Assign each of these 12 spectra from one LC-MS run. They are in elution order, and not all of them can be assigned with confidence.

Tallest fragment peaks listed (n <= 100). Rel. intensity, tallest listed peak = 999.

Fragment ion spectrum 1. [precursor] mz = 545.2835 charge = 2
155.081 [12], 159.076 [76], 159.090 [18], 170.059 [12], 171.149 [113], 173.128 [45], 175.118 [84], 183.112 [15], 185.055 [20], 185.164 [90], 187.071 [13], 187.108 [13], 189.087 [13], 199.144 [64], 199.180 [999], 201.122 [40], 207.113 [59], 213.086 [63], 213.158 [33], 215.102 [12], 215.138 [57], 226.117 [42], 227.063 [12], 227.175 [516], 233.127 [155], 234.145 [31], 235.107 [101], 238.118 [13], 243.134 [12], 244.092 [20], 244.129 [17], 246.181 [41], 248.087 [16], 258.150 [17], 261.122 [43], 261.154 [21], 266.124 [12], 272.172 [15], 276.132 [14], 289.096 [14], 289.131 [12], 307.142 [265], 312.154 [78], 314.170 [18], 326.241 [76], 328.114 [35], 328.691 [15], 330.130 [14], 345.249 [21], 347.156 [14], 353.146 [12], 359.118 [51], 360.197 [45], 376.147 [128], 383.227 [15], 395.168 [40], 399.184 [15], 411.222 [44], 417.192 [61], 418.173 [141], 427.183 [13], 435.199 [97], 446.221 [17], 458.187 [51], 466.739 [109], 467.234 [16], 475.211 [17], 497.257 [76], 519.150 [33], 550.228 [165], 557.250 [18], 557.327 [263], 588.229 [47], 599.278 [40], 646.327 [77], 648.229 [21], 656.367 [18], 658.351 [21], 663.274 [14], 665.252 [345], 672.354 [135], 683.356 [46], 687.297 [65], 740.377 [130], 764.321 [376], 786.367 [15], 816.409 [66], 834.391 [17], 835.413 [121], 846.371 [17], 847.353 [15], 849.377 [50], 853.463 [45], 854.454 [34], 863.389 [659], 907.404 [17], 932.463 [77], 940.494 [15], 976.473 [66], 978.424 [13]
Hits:
#1 FSLGSVHQGR with an M+2 precursor: 0.75
Identified fragments:
175.118 → y1
207.113 → a2
235.107 → b2
360.197 → y3
497.257 → y4
683.356 → y6
740.377 → y7
853.463 → y8
940.494 → y9

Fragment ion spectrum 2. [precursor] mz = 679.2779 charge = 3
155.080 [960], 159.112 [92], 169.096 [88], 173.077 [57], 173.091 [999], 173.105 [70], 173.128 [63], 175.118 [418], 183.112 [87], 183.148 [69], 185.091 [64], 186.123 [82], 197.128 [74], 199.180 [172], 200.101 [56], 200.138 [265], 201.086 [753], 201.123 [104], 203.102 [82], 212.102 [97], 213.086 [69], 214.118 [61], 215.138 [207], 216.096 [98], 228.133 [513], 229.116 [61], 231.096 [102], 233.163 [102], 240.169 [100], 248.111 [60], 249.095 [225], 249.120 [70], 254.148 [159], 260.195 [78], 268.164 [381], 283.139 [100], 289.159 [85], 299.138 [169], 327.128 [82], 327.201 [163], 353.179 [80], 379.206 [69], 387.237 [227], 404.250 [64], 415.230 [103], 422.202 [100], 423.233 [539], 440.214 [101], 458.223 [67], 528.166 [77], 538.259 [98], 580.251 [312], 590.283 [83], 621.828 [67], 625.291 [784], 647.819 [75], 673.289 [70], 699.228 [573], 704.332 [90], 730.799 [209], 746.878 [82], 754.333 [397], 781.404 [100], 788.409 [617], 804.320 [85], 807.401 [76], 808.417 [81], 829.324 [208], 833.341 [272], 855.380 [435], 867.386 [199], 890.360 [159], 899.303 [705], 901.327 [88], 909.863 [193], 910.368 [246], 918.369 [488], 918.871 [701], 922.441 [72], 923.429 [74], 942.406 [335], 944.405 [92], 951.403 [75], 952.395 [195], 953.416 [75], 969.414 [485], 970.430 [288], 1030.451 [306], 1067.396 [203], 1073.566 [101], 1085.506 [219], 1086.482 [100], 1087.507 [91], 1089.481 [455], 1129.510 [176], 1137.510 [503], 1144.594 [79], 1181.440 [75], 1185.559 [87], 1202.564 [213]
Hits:
#1 AEGNGFDADPANTESDTFR + a sodium ion in place of a proton (+21.982 Da) (site open): 0.90
Identified fragments:
173.091 → a2
175.118 → y1
201.086 → b2
283.139 → int. PAN
423.233 → y3
538.259 → y4
625.291 → y5
730.799 → y13^2
754.333 → y6
855.380 → y7
899.303 → b9
909.863 → y17-NH3^2
910.368 → y17-NH3^2 13C
918.369 → y17^2
918.871 → y17^2 13C
951.403 → y8-H2O
952.395 → y8-NH3
969.414 → y8
1067.396 → b11
1137.510 → y10
1181.440 → b12

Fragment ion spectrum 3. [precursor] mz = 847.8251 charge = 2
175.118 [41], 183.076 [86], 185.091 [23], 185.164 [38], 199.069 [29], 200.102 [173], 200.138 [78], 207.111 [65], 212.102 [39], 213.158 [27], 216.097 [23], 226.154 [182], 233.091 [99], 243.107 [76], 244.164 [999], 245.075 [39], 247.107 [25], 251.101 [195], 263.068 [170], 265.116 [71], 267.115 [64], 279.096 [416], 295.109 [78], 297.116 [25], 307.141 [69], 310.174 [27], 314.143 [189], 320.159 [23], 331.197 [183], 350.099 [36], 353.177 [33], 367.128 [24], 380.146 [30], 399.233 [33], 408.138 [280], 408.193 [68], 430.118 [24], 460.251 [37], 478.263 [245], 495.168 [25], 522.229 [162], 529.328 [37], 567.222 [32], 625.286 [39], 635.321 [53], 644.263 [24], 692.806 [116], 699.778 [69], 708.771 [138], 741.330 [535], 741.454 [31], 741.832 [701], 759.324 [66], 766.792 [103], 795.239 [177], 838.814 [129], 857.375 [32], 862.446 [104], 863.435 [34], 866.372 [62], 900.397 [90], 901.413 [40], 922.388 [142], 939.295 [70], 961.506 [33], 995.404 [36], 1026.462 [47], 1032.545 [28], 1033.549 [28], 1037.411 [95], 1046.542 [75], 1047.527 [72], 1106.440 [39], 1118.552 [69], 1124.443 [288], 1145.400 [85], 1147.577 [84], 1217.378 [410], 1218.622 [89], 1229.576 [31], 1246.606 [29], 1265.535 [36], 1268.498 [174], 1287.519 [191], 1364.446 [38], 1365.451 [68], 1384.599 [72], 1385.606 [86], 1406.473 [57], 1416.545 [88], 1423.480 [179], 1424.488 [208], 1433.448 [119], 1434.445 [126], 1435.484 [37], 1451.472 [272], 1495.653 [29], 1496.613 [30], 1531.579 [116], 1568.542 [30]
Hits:
#1 YDEYSDYGSDFSPK with a sodium ion in place of a proton (+21.982 Da) (unlocalised): 0.90
Identified fragments:
185.091 → int. SP
226.154 → y2-H2O
244.164 → y2
245.075 → int. DE
251.101 → a2
279.096 → b2
331.197 → y3
380.146 → a3
408.138 → b3
460.251 → y4-H2O
478.263 → y4
495.168 → int. DEYS
644.263 → y11^2
699.778 → y12-H2O^2
708.771 → y12^2
759.324 → y7
838.814 → precursor-H2O^2
922.388 → y8
1037.411 → y9
1106.440 → y10-H2O
1124.443 → y10
1217.378 → b10
1287.519 → y11
1364.446 → b11
1416.545 → y12
1423.480 → a12
1424.488 → a12 13C
1451.472 → b12
1531.579 → y13

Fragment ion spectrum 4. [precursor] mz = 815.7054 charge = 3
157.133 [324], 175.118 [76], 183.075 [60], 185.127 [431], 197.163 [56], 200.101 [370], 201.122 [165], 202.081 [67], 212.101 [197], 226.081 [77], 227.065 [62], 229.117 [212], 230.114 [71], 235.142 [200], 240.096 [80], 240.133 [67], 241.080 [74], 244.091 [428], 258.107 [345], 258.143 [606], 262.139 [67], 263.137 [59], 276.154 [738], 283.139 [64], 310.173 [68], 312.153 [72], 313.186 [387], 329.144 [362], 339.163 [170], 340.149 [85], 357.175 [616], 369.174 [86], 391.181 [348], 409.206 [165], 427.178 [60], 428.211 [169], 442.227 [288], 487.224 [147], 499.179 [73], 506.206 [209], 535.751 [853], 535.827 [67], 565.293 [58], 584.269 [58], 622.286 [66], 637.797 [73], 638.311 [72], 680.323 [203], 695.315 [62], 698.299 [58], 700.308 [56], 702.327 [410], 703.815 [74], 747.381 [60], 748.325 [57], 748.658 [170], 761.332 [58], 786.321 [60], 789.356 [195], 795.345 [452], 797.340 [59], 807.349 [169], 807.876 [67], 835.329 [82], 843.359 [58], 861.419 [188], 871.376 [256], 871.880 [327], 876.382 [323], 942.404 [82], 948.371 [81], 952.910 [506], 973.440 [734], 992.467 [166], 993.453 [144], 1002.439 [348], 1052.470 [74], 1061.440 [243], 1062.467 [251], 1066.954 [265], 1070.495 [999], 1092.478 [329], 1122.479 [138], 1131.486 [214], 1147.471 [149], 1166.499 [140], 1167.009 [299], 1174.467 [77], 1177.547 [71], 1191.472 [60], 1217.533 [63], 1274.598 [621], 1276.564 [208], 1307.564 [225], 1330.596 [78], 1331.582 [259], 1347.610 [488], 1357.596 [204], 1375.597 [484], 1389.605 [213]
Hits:
#1 IAQEVYGYDVGGTPPSSPVDDEK and a sodium ion in place of a proton (+21.982 Da), position not fixed by the fragments: 0.90
Identified fragments:
157.133 → a2
185.127 → b2
200.101 → int. AQ
201.122 → int. EV-CO
229.117 → int. EV
230.114 → int. QE-CO
235.142 → int. VY-CO
240.096 → int. QE-H2O
258.107 → int. QE
258.143 → y2-H2O
263.137 → int. VY
276.154 → y2
312.153 → int. PVD
313.186 → b3
329.144 → int. AQE
339.163 → int. QEV-H2O
357.175 → int. QEV
369.174 → int. PPSS
391.181 → y3
427.178 → int. PVDD
428.211 → int. AQEV
442.227 → b4
487.224 → y9^2
506.206 → y4
535.751 → y10^2
565.293 → int. PPSSPV
702.327 → y6
761.332 → y15^2
789.356 → y7
871.376 → y17^2
871.880 → y17^2 13C
876.382 → y8
952.910 → y18^2
973.440 → y9
1002.439 → y19^2
1052.470 → y10-H2O
1061.440 → b9
1066.954 → y20^2
1070.495 → y10
1122.479 → y21-NH3^2
1166.499 → y22^2
1167.009 → y22^2 13C
1217.533 → b11
1347.610 → a13
1357.596 → b13-H2O
1375.597 → b13

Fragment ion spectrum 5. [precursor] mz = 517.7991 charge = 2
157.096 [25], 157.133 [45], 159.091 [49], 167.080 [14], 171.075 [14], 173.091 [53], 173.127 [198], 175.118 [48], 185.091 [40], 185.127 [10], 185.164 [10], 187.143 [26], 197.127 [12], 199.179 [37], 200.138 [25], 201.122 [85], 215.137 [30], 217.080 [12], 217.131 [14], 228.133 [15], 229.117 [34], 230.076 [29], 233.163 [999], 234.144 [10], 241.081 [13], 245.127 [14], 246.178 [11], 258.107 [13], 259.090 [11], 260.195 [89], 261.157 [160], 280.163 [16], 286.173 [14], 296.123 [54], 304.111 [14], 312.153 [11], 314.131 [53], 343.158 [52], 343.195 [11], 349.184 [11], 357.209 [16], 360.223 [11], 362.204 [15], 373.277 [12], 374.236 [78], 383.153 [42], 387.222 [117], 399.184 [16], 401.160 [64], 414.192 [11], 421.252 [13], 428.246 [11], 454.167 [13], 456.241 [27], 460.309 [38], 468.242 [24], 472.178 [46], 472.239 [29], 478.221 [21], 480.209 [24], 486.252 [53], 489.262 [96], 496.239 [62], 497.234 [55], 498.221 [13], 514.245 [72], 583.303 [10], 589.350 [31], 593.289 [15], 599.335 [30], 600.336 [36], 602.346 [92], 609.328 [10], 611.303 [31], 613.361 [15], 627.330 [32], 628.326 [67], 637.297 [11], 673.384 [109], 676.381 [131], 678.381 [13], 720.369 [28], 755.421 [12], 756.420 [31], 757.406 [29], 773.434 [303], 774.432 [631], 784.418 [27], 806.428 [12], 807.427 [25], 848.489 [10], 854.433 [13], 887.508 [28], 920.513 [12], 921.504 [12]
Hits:
#1 IFPSESLLK with an M+1 precursor: 0.99
Mods: none; Formula: C49H80N10O14; Calculated mass: 1032.5855 Da; Backbone bonds with an ion: 6 of 8; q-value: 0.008; Order not fixed by the main ion series: I1-F2, L8-K9
Identified fragments:
233.163 → a2
260.195 → y2
261.157 → b2
286.173 → y5-H2O^2
296.123 → int. PSE-H2O
304.111 → int. SES
314.131 → int. PSE
373.277 → y3
387.222 → y7^2
401.160 → int. PSES
460.309 → y4
514.245 → int. PSESL
589.350 → y5
627.330 → int. PSESLL
676.381 → y6
755.421 → y7-H2O
756.420 → y7-H2O 13C
773.434 → y7
774.432 → y7 13C

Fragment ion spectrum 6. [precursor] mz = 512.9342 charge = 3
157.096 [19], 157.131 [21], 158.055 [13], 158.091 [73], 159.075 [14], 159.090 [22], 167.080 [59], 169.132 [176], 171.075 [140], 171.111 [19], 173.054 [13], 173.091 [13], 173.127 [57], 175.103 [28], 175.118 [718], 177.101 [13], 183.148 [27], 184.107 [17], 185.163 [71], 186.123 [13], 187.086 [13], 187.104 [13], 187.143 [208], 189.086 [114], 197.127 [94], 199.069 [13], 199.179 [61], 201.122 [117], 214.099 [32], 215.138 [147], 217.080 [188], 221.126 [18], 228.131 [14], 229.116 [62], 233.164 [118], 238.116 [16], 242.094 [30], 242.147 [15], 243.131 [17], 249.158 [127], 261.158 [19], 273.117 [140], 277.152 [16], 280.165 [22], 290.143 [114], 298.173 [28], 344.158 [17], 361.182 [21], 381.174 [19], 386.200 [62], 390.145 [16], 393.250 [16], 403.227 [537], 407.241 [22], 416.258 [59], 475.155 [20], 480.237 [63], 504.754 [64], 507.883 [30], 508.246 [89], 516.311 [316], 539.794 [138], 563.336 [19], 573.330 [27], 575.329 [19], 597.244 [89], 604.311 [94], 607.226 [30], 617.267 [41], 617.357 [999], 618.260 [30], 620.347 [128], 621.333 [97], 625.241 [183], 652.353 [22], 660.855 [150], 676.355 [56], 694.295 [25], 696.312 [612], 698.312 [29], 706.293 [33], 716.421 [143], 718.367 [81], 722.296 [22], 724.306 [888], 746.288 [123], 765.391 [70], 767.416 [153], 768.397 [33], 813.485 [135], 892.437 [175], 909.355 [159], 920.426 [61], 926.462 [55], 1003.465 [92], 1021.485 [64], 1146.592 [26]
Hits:
#1 TDLEGSVPVTIIDR + a sodium ion in place of a proton (+21.982 Da) (site open): 0.90
Identified fragments:
158.091 → y1-NH3
169.132 → int. VP-CO
173.127 → int. VT-CO
175.118 → y1
187.143 → int. TI-CO
189.086 → a2
197.127 → int. VP
199.069 → b2-H2O
201.122 → int. VT
215.138 → int. TI
217.080 → b2
229.116 → int. DL
273.117 → y2-NH3
280.165 → int. PVT-H2O
290.143 → y2
298.173 → int. PVT
386.200 → y3-NH3
403.227 → y3
407.241 → y7^2
516.311 → y4
597.244 → a6
604.311 → y11^2
607.226 → b6-H2O
617.357 → y5
625.241 → b6
660.855 → y12^2
696.312 → a7
706.293 → b7-H2O
716.421 → y6
718.367 → y13^2
724.306 → b7
892.437 → a9
920.426 → b9
1003.465 → b10-H2O

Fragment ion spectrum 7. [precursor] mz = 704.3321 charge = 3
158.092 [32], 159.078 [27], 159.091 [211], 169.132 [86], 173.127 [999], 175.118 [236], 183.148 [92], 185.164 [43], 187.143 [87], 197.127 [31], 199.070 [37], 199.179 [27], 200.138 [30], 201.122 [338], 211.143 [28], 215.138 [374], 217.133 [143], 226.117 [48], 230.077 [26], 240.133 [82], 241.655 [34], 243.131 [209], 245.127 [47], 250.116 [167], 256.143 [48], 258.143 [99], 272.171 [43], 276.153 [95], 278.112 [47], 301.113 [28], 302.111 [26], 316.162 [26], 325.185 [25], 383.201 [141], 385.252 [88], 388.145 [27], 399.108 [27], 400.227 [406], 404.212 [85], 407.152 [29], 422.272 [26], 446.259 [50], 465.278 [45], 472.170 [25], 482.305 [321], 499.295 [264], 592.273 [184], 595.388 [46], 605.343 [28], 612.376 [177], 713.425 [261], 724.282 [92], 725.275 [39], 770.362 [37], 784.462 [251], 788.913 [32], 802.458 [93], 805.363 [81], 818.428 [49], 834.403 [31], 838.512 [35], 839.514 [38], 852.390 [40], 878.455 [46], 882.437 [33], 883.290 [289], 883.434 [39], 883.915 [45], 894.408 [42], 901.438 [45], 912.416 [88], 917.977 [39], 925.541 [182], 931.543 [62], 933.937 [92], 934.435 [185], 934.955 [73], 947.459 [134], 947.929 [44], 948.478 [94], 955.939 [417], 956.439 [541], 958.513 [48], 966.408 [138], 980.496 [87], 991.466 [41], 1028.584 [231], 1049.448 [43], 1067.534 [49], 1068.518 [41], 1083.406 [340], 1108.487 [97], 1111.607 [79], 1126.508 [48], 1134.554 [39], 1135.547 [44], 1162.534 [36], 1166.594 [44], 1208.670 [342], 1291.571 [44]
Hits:
#1 TVSGGNVC[Carbamidomethyl]NGDPFATIVPGAR + a sodium ion in place of a proton (+21.982 Da) (site open): 0.90
Identified fragments:
158.092 → y1-NH3
173.127 → a2
175.118 → y1
201.122 → b2
226.117 → int. PGA
316.162 → int. PFA
325.185 → int. VPGA
383.201 → y4-NH3
400.227 → y4
499.295 → y5
612.376 → y6
713.425 → y7
784.462 → y8
883.915 → y17^2
912.416 → y18^2
931.543 → y9
955.939 → y19^2
956.439 → y19^2 13C
1028.584 → y10
1083.406 → b11

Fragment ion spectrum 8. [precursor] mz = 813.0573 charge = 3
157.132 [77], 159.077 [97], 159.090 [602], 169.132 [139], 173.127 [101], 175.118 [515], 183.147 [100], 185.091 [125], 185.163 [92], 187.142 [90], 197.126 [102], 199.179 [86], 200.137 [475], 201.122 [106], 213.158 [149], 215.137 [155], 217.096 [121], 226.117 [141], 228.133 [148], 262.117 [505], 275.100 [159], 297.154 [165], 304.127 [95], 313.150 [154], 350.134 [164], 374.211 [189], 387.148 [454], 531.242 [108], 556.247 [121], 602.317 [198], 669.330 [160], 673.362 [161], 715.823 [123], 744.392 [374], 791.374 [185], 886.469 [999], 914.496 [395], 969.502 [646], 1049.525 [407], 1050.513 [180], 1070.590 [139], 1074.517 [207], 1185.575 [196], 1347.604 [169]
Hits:
#1 EYGLPVSDGYAVDTPQAAVEAAGR with an M+1 precursor: 0.90
Mods: none; Formula: C106H162N28O38; Calculated mass: 2435.1605 Da; Backbone bonds with an ion: 8 of 23; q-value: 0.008; Order not fixed by the main ion series: E1-G3, L4-V12, D13-T14, P15-Q16, V19-E20, A21-G23
Identified fragments:
175.118 → y1
275.100 → b2-H2O
297.154 → int. PQA
350.134 → b3
374.211 → y4
602.317 → y6
673.362 → y7
744.392 → y8
969.502 → y10
1185.575 → y12

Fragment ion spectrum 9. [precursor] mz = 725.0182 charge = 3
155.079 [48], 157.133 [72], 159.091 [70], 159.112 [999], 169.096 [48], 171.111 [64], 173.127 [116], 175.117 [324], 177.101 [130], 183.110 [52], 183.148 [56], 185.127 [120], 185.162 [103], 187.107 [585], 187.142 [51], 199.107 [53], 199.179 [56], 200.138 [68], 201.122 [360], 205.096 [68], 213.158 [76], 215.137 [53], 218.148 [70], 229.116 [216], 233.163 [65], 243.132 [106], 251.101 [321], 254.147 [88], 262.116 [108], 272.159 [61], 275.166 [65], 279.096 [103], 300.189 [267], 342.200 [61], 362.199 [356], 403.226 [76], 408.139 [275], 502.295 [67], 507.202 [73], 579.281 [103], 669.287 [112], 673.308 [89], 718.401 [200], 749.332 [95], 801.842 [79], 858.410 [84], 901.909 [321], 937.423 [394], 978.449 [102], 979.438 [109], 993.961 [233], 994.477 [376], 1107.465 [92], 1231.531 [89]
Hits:
#1 SVLASLEEIQQGFNSADSGAK plus a sodium ion in place of a proton (+21.982 Da), site not determined: 0.40
Identified fragments:
157.133 → int. LA-CO
159.112 → a2
169.096 → b2-H2O
177.101 → int. GF-CO
185.127 → int. LA
185.162 → int. VL-CO
187.107 → b2
200.138 → y2-H2O
201.122 → y2-NH3
205.096 → int. GF
213.158 → int. VL
215.137 → int. EI-CO
218.148 → y2
243.132 → int. EI
254.147 → int. LAS-H2O
262.116 → int. FN
272.159 → int. LAS
275.166 → y3
300.189 → b3
362.199 → y4
749.332 → y8
801.842 → y15^2
901.909 → y17^2
937.423 → y18^2
993.961 → y19^2

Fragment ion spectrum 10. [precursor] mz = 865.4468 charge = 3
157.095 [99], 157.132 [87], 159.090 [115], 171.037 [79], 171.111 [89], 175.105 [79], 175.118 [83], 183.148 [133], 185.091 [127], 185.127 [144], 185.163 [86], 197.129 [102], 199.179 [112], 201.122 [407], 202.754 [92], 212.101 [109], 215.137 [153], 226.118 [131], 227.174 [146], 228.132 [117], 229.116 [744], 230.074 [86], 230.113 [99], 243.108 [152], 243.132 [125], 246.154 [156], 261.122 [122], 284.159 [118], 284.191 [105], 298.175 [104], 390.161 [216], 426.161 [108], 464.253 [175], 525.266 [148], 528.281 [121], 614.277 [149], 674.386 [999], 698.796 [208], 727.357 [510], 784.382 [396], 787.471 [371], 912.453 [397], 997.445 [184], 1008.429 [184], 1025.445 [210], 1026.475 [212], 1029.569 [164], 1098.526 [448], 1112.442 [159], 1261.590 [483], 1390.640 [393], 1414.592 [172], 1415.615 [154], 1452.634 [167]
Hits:
#1 SPLSDNLGNQFYDLNQLPLSMVK with an M+1 precursor: 0.90
Mods: none; Formula: C115H181N29O37S; Calculated mass: 2592.2894 Da; Backbone bonds with an ion: 10 of 22; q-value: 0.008; Order not fixed by the main ion series: S1-P2, S4-N6, N9-Q10, F11-L14, N15-Q16, P18-L19, S20-K23
Identified fragments:
157.095 → a2
185.091 → b2
298.175 → b3
426.161 → int. FYD
464.253 → y4
528.281 → int. PLSMV
614.277 → b6
674.386 → y6
727.357 → b7
784.382 → b8
787.471 → y7
1026.475 → b10
1029.569 → y9

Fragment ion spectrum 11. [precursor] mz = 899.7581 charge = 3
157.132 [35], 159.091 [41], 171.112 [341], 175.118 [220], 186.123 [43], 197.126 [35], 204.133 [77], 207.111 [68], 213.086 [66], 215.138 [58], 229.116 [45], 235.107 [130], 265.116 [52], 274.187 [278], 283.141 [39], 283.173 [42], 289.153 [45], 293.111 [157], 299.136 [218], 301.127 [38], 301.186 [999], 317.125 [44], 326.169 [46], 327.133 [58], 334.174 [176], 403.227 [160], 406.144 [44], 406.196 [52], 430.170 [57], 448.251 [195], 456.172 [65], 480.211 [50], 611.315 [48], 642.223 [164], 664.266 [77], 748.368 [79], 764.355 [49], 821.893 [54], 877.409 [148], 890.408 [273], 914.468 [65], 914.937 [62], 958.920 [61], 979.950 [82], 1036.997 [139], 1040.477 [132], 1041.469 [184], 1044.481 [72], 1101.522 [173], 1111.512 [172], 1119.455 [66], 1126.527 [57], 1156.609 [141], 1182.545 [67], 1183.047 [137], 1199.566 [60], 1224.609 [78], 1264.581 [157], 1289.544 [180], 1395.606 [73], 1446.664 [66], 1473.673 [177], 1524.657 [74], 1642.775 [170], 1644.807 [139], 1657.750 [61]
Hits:
#1 VAYYELMNAPDLALAYEHYFPGK, carrying a sodium ion in place of a proton (+21.982 Da) at an undetermined site: 0.90
Identified fragments:
171.112 → b2
186.123 → y2-H2O
204.133 → y2
207.111 → int. AY-CO
235.107 → int. AY
265.116 → int. YE-CO
283.173 → y3-H2O
293.111 → int. YE
299.136 → int. YY-CO
301.127 → int. HY
301.186 → y3
317.125 → int. MNA
327.133 → int. YY
334.174 → b3
406.196 → int. YEL
430.170 → int. YEH
448.251 → y4
456.172 → int. YYE
611.315 → y5
748.368 → y6
764.355 → y13-H2O^2
821.893 → y14^2
877.409 → y7
979.950 → y17^2
1040.477 → y8
1111.512 → y9
1182.545 → y20^2
1183.047 → y20^2 13C
1224.609 → y10
1289.544 → b11
1473.673 → b13
1642.775 → y14

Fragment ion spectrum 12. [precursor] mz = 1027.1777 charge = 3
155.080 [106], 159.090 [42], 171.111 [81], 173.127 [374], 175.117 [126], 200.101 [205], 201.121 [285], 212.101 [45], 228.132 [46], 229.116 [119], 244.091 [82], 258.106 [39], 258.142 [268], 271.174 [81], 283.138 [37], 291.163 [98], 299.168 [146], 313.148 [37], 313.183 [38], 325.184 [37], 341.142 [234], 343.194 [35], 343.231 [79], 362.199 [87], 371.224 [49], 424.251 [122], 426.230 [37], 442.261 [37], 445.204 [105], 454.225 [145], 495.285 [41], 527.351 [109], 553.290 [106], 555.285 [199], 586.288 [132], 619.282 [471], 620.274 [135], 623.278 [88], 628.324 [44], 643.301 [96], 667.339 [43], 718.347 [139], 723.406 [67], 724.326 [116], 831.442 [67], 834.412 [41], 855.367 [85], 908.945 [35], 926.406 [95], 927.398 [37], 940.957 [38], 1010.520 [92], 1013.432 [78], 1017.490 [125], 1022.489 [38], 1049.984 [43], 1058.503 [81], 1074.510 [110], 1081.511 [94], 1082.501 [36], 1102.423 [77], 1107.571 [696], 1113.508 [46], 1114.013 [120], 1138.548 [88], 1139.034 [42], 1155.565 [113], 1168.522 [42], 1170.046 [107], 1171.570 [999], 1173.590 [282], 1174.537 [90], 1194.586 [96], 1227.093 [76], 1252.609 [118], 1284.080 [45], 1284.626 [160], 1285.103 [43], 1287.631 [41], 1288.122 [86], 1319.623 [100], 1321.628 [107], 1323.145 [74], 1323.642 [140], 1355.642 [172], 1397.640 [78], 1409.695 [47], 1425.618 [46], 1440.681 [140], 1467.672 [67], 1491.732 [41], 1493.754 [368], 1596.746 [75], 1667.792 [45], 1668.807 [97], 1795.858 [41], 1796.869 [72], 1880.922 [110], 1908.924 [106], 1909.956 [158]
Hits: not identified

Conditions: The proteins were cleaved with trypsin. Data were collected on Q Exactive.